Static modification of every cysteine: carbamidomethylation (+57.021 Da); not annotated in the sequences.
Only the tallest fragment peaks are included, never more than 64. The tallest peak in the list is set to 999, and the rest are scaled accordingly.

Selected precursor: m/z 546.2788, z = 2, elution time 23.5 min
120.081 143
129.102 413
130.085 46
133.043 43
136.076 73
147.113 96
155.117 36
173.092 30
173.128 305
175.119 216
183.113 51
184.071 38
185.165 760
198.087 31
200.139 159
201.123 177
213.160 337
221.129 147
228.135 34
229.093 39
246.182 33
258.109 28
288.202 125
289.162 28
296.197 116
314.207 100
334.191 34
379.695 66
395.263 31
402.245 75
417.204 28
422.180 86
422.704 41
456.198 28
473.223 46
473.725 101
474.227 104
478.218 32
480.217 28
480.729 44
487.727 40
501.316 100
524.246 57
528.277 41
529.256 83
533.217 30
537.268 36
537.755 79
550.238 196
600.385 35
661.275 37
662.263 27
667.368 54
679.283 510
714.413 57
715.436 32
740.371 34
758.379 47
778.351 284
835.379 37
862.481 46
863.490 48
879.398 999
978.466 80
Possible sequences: {"LVTVEQSCR": 0.99}
Formula: C44H78N14O16S
Calculated mass: 1090.5441 Da
Intensity explained: 60%
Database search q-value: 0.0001
Protein: von Willebrand factor (vwf, A0A8C4DJT8)
Position in protein: 1041-1049
Organism: Dicentrarchus labrax
Assigned peaks:
120.081 143 unknown
129.102 413 unknown
130.085 46 unknown
133.043 43 immonium C(cam)
136.076 73 unknown
147.113 96 unknown
155.117 36 unknown
173.092 30 unknown
173.128 305 int(VT-CO)
175.119 216 y1
183.113 51 int(VT-H2O)
184.071 38 unknown
185.165 760 a2
198.087 31 unknown
200.139 159 unknown
201.123 177 int(VT)
213.160 337 b2
221.129 147 unknown
228.135 34 unknown
229.093 39 unknown
246.182 33 unknown
258.109 28 int(EQ)
288.202 125 unknown
289.162 28 unknown
296.197 116 b3-H2O
314.207 100 b3
334.191 34 unknown
379.695 66 unknown
395.263 31 b4-H2O
402.245 75 unknown
417.204 28 unknown
422.180 86 y3
422.704 41 unknown
456.198 28 unknown
473.223 46 unknown
473.725 101 unknown
474.227 104 unknown
478.218 32 unknown
480.217 28 unknown
480.729 44 y8-H2O++
487.727 40 unknown
501.316 100 unknown
524.246 57 unknown
528.277 41 unknown
529.256 83 unknown
533.217 30 y4-NH3
537.268 36 unknown
537.755 79 unknown
550.238 196 y4
600.385 35 unknown
661.275 37 y5-H2O
662.263 27 unknown
667.368 54 unknown
679.283 510 y5
714.413 57 unknown
715.436 32 unknown
740.371 34 unknown
758.379 47 unknown
778.351 284 y6
835.379 37 unknown
862.481 46 unknown
863.490 48 unknown
879.398 999 y7
978.466 80 y8

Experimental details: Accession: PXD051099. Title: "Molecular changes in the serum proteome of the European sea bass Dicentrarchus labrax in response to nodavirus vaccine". The specimen is from Dicentrarchus labrax. The sample: material: blood serum. The protease used was trypsin. Measured on Orbitrap Exploris 480.